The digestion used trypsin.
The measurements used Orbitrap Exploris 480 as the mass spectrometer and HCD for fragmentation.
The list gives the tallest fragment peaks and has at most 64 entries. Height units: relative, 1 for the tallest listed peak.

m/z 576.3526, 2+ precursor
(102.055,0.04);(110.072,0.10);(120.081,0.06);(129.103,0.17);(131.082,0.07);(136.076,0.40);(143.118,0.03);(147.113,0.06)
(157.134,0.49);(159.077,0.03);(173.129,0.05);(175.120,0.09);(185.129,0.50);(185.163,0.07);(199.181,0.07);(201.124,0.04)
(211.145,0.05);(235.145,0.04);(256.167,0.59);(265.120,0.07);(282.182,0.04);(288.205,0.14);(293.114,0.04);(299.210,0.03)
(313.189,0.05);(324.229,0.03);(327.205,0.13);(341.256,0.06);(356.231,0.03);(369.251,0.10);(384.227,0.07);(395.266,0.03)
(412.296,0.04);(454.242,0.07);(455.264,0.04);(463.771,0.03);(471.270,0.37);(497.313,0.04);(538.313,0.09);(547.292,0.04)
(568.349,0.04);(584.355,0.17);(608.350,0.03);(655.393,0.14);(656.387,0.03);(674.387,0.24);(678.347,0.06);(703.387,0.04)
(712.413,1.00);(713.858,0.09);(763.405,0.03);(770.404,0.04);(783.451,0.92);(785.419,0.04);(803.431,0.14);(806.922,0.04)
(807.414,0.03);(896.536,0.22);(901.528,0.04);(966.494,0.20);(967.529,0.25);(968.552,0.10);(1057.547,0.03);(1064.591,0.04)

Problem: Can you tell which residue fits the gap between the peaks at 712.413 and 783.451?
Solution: The match is alanine (A): gap 71.038, residue mass 71.037.

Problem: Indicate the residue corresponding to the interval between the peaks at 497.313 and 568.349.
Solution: They sit 71.036 apart, and that matches alanine (A) (residue mass 71.037).

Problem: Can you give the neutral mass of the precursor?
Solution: Using (m/z − 1.00728) × 2, the mass is 1150.691 Da.

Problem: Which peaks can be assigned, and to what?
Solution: 175.120: y1 +R, 471.270: y5, 584.355: y6 +L, 655.393: y7 +A, 712.413: y8 +G, 783.451: y9 +A, 896.536: y10 +L, 185.129: b2 +AL, 256.167: b3 +A, 369.251: b4 +L, 497.313: b6 +AG, 568.349: b7 +A, 454.242: y5-NH3, 157.134: a2, 341.256: a4, 211.145: int. LP, 282.182: int. ALP, 313.189: int. ALAG

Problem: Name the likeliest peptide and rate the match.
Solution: ALALAGALPAGAR
Reliability: 0.99

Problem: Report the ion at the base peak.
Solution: m/z 712.413: y8, the last 8 residues (GALPAGAR), charge 1+.

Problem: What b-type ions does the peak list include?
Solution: b2, b3, b4, b6 and b7.

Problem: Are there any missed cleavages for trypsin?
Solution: No missed cleavages.

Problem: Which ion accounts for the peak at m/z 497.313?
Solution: m/z 497.313: b6, the first 6 residues (ALALAG), charge 1+.